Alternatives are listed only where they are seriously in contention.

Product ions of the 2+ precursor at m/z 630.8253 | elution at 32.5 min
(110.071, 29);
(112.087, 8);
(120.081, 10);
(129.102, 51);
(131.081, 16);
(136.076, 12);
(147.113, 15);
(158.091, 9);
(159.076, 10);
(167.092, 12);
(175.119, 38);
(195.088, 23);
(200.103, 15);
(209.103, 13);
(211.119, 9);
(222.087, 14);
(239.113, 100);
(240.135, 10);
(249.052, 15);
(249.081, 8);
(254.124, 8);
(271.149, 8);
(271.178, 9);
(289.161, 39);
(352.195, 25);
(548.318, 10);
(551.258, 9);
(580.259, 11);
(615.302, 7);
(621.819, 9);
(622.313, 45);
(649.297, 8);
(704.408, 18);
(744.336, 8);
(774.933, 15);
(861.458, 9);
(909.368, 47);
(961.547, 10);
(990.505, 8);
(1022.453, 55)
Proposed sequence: NREVISWGSGR
Estimated confidence: strong, 90%
Alternative assignments: none
Mods: none; Share of listed intensity explained: 19%; Bonds covered: 4 of 10; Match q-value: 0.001; Organism: Homo sapiens
What each peak is:
  175.119 y1
  649.297 y6
  861.458 y8
  990.505 y9
  271.149 b2
  158.091 y1-NH3
  254.124 b2-NH3
  621.819 precursor-H2O 2+
  622.313 precursor-NH3 2+
  112.087 Imm-R-NH3

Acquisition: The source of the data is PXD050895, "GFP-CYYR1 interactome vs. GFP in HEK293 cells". The sample originates from Homo sapiens. Sample details: strain: HEK293; material: cell lysate; extract: GFP-Trap affinity pull-down. Enzymatic digestion was performed using trypsin. The instrument was Q Exactive HF-X, and the fragmentation method was HCD.